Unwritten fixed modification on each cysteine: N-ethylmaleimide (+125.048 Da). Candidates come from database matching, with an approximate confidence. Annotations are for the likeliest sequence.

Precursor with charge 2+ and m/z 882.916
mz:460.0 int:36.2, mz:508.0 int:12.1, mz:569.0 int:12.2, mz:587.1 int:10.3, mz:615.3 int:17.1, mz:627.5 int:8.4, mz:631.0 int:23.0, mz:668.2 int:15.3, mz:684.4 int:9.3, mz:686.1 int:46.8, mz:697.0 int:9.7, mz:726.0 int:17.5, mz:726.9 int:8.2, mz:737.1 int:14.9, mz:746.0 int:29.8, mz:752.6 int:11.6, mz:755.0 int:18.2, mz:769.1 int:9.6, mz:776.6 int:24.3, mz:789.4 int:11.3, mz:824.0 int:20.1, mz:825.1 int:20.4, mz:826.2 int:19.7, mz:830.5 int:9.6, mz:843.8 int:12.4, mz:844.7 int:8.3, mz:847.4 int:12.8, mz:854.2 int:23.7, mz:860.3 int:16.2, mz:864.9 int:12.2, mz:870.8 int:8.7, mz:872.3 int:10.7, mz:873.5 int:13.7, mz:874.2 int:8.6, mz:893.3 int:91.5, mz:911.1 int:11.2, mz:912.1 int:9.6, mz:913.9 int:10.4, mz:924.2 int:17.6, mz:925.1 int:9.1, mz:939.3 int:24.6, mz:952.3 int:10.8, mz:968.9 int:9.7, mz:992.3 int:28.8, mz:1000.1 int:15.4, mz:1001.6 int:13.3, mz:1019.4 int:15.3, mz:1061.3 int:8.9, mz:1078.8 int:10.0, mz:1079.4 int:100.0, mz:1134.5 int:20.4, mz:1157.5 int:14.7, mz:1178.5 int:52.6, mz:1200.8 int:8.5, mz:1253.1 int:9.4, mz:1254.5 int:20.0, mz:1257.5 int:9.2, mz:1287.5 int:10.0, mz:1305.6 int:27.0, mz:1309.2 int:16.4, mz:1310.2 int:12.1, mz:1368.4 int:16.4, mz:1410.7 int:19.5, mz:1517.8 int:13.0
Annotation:
* 1079.4 = y10
* 893.3 = y8
* 1178.5 = y11
* 686.1 = b6
* 460.0 = y4
* 746.0 = y7
* 992.3 = y9
* 1305.6 = b12
* 854.2 = b8-H2O
* 631.0 = y6
* 1134.5 = b10
* 1410.7 = y13
* 668.2 = b6-H2O
* 1019.4 = b9
* 847.4 = y15++
* 569.0 = b5-H2O
* 872.3 = b8
* 587.1 = b5
* 1287.5 = b12-H2O
Best match: APWTMVSVFDGNPDTK [99%]
Mods: none | Calculated monoisotopic mass: 1763.8189 Da | Bond coverage: 9 of 15 | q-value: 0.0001 | Observed mass: 1763.817 Da

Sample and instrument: The digesting enzyme was trypsin. The instrument was Orbitrap Fusion Lumos, and the fragmentation method was CID. Fragment masses are of low resolution, good to about 0.5 m/z.